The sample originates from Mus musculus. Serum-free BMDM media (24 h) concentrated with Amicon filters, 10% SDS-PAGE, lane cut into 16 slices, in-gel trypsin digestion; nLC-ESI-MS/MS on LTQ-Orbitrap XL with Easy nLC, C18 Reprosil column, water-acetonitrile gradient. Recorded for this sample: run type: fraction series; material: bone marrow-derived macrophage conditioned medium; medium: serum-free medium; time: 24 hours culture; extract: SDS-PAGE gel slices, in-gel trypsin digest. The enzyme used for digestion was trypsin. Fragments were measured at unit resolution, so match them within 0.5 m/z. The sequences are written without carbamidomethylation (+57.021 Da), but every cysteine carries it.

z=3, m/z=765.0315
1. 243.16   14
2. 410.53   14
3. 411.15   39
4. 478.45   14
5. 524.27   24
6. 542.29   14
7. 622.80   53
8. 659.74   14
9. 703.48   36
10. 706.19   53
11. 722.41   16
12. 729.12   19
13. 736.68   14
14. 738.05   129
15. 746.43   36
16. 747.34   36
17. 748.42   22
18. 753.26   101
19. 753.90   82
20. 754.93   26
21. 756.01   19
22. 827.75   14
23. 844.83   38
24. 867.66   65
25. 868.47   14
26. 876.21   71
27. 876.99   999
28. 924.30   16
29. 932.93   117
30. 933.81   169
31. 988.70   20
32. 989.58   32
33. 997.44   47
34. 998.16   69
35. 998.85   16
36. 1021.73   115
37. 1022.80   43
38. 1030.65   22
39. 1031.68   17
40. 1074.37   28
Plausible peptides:
  LDSLGLCPVSCSM[+15.9949]EFIPHSK	low, 60%
  WKCLCHACRPRAQVCYK	very low, 10%
  another sequence or form	very low, 30%
Different peptides fit this precursor.
Matched peaks, taking the likeliest candidate: 932.93 y16++ | 1021.73 b18-H2O++ | 411.15 b4-H2O | 989.58 y17++ | 1030.65 b18++